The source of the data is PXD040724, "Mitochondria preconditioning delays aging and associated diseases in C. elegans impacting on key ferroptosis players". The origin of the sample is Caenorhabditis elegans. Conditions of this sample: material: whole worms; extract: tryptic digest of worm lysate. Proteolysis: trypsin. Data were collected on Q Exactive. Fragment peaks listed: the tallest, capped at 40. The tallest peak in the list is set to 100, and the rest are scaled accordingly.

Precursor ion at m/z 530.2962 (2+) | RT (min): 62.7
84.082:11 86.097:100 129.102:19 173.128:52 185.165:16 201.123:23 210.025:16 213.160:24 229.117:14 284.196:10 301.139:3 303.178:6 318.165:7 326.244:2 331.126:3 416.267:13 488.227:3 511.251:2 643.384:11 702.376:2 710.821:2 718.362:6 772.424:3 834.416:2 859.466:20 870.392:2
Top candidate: SLSENIIAGR [firm, 99%]
Molecular formula: C44H78N14O16 | Error: +5.5 ppm | Explained intensity: 62% | Taxon: Caenorhabditis elegans | Precursor neutral mass: 1058.578 Da
Peaks accounted for:
immonium L/I: 86.10
a2: 173.13
b2: 201.12
y3: 303.18
internal-SEN: 331.13
y4: 416.27
y6: 643.38
y7: 772.42
y8: 859.47